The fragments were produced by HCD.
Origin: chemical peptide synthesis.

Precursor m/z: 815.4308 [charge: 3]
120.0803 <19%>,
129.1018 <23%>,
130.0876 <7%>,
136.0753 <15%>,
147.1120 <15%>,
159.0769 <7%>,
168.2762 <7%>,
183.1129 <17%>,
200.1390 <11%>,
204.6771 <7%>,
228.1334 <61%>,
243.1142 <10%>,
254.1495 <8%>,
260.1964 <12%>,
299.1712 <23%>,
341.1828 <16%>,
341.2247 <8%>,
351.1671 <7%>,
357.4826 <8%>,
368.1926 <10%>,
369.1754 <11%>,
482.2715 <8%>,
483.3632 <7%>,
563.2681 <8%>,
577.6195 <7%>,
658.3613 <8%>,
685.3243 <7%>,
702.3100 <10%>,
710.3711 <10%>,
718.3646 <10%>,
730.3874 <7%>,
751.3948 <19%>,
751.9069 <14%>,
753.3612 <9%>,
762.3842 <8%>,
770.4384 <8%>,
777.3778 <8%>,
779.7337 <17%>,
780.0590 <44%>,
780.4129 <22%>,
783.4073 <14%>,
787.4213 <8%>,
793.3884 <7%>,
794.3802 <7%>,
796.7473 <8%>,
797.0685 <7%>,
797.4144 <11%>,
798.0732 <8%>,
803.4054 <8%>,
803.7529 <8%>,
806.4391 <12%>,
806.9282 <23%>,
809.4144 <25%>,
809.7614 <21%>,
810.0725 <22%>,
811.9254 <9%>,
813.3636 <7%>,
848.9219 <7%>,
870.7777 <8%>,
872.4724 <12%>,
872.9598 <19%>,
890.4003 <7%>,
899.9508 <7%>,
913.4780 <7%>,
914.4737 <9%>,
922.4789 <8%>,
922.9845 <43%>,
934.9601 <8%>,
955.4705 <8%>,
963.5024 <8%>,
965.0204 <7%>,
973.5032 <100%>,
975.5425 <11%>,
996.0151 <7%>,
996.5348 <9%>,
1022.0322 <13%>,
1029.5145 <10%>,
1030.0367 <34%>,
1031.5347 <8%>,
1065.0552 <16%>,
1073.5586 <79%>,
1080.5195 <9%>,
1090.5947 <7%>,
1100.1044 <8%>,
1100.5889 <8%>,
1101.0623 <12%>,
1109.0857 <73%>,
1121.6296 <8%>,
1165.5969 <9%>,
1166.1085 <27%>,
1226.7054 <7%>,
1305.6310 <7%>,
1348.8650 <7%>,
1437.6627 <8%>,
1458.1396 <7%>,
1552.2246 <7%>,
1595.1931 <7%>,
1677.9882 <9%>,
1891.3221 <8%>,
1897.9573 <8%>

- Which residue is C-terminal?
  K (lysine).

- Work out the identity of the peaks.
  * 120.0803 = immonium F
* 129.1018 = y1-H2O
* 130.0876 = y1-NH3
* 136.0753 = immonium Y
* 147.1120 = y1
* 159.0769 = int. AS
* 200.1390 = a2
* 228.1334 = b2
* 260.1964 = y2
* 299.1712 = b3
* 368.1926 = b4-H2O
* 369.1754 = b4-NH3
* 658.3613 = y10++
* 751.3948 = y12++
* 770.4384 = y6
* 809.4144 = precursor-H2O+++
* 809.7614 = precursor-NH3+++
* 872.4724 = y14++
* 914.4737 = y15-NH3++
* 922.9845 = y15++
* 973.5032 = y16++
* 1030.0367 = y17++
* 1065.0552 = y18-NH3++
* 1073.5586 = y18++
* 1100.5889 = y19-NH3++
* 1109.0857 = y19++
* 1166.1085 = y20++

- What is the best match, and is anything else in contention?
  {"LNASLTTLEGERNQFIFSYLK": 0.99}

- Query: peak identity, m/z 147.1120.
  m/z 147.1120 is due to y1, that is, the last residue (K), charge 1+.